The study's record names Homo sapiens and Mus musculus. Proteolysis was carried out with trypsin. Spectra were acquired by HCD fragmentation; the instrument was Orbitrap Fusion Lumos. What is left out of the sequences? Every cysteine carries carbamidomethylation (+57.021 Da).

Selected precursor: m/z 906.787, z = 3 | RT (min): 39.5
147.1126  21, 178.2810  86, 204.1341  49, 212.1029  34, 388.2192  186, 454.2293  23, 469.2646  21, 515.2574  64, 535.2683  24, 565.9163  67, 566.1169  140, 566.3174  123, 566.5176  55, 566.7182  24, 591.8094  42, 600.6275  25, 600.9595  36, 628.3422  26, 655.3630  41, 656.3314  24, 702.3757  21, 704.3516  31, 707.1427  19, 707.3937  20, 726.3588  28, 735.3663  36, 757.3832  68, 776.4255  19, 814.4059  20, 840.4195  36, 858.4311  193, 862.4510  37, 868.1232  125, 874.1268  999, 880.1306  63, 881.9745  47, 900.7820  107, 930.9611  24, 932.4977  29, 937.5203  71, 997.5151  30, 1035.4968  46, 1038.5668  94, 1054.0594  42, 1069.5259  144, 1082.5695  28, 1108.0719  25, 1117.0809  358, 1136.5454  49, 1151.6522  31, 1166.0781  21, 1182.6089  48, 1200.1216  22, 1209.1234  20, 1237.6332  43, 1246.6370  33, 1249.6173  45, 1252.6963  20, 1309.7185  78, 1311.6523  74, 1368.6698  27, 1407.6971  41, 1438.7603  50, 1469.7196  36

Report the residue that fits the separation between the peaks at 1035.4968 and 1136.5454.
They sit 101.0486 apart, and that matches threonine (T) (residue mass 101.0477).

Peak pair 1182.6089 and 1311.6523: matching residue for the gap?
The gap equals 129.0434 and corresponds to glutamate (E), which has a residue mass of 129.0426.

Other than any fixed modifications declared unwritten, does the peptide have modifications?
Yes; phosphorylation on S22.

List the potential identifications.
{"GSRVDIETPNLEGTLTGPRLGS[Phospho]PSGK": "very strong, 99%"}

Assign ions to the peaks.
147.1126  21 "y1", 178.2810  86 "n/a", 204.1341  49 "y2", 212.1029  34 "PN internal", 388.2192  186 "y4", 454.2293  23 "PNLE internal", 469.2646  21 "y10-H3PO4²⁺", 515.2574  64 "b5", 535.2683  24 "b10²⁺", 565.9163  67 "n/a", 566.1169  140 "n/a", 566.3174  123 "n/a", 566.5176  55 "n/a", 566.7182  24 "n/a", 591.8094  42 "b11²⁺", 600.6275  25 "n/a", 600.9595  36 "n/a", 628.3422  26 "b6", 655.3630  41 "y14-H3PO4²⁺", 656.3314  24 "b12²⁺", 702.3757  21 "n/a", 704.3516  31 "y14²⁺", 707.1427  19 "n/a", 707.3937  20 "n/a", 726.3588  28 "b14-H2O²⁺", 735.3663  36 "b14²⁺", 757.3832  68 "b7", 776.4255  19 "y16-H3PO4²⁺", 814.4059  20 "n/a", 840.4195  36 "b8-H2O", 858.4311  193 "b8", 862.4510  37 "n/a", 868.1232  125 "n/a", 874.1268  999 "p-H3PO4³⁺", 880.1306  63 "n/a", 881.9745  47 "y18-H3PO4²⁺", 900.7820  107 "p-H2O³⁺", 930.9611  24 "y18²⁺", 932.4977  29 "y19-H3PO4²⁺", 937.5203  71 "y10-H3PO4", 997.5151  30 "b19²⁺", 1035.4968  46 "y10", 1038.5668  94 "y11-H3PO4", 1054.0594  42 "b20²⁺", 1069.5259  144 "b10", 1082.5695  28 "b21²⁺", 1108.0719  25 "n/a", 1117.0809  358 "b22-H3PO4²⁺", 1136.5454  49 "y11", 1151.6522  31 "y12-H3PO4", 1166.0781  21 "b22²⁺", 1182.6089  48 "b11", 1200.1216  22 "n/a", 1209.1234  20 "b24-H3PO4²⁺", 1237.6332  43 "b25-H3PO4²⁺", 1246.6370  33 "n/a", 1249.6173  45 "y12", 1252.6963  20 "y13-H3PO4", 1309.7185  78 "y14-H3PO4", 1311.6523  74 "b12", 1368.6698  27 "b13", 1407.6971  41 "y14", 1438.7603  50 "y15-H3PO4", 1469.7196  36 "b14"